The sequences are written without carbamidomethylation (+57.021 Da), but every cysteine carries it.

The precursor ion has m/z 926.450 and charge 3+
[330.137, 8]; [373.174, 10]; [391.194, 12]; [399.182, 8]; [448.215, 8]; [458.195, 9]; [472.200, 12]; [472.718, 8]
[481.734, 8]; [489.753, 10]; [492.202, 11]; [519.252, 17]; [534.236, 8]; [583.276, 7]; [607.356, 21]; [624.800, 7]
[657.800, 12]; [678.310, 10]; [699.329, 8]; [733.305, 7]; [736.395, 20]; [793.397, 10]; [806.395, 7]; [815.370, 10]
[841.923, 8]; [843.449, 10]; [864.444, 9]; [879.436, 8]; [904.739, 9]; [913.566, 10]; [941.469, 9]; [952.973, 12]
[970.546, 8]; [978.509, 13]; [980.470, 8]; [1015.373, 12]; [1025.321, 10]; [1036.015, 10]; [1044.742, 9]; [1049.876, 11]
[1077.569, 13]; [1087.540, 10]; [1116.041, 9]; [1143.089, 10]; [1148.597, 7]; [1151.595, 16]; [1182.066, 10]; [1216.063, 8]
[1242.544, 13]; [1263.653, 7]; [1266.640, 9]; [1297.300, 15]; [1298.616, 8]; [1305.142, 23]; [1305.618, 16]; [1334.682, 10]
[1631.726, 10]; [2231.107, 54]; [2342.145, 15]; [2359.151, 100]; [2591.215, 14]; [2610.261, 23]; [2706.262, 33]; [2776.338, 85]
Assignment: APSYGAGELLDFSLADAVNQEFLATR plus a sodium ion in place of a proton (+21.982 Da), site not determined, probable, 90%
Protein match: Desmin (Des, P31001)
Residues: 79-104
Species: Mus musculus
Labelled peaks: 2359.151 is y22, 2231.107 is y20, 2706.262 is y25, 1305.142 is y24++, 607.356 is y5, 736.395 is y6, 2342.145 is y22-NH3, 2591.215 is y24-H2O, 1077.569 is y9, 978.509 is y8, 1087.540 is y19++, 489.753 is y8++, 1334.682 is y12, 458.195 is b5-H2O, 1116.041 is y20++, 864.444 is y7, 941.469 is b10-H2O, 1148.597 is y10, 1263.653 is y11, 733.305 is b8

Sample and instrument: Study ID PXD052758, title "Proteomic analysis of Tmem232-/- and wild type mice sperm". This sample is of Mus musculus origin. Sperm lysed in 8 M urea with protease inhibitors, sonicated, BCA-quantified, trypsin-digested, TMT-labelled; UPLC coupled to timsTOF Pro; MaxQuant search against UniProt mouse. The sample was digested using trypsin. The spectra were recorded on timsTOF Pro. Peaks come from MaxQuant's processed lists, in which most multiply charged fragments are given as 1+.